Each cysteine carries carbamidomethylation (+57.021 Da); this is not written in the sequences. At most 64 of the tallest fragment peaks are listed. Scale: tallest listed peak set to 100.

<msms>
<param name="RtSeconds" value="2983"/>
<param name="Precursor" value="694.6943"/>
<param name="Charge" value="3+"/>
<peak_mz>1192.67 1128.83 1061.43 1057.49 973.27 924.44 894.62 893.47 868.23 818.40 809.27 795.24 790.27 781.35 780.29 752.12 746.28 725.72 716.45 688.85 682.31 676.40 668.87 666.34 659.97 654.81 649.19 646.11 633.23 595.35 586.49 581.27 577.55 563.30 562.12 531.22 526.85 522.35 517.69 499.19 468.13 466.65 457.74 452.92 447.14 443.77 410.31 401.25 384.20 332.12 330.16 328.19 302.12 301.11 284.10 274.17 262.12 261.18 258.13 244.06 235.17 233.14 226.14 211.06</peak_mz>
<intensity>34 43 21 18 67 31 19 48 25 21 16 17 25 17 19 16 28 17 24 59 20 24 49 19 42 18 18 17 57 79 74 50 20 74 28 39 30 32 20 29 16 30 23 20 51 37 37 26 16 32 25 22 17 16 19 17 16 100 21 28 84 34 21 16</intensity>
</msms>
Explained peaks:
235.17 → b2
261.18 → y2
330.16 → b3-18
410.31 → b7(2+)
447.14 → y3
457.74 → b8-18(2+)
466.65 → b8(2+)
522.35 → b9-18(2+)
531.22 → b9(2+)
586.49 → b10-18(2+)
595.35 → b10(2+)
633.23 → y5
649.19 → y16(3+)
659.97 → b11-18(2+)
668.87 → b11(2+)
688.85 → parent-18(3+)
716.45 → b12-18(2+)
725.72 → b12(2+)
746.28 → y6
752.12 → b13-18(2+)
818.40 → b14(2+)
868.23 → y14(2+)
893.47 → y7
894.62 → y7 M+1
924.44 → y15(2+)
973.27 → y16(2+)
1061.43 → b9
Assignment: HPLTDK(+70.04)GIEQFLADWNK
Probability: 40%

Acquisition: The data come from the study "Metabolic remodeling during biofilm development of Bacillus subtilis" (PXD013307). Derived from Bacillus subtilis subsp. subtilis NCIB 3610 = ATCC 6051 = DSM 10. Conditions of this sample: strain: NCIB 3610; material: pellicle biofilm cells; time: 28 h. Proteins were cut into peptides with trypsin. Fragmentation was done with HCD. Expect fragment mass errors of up to 0.5 m/z.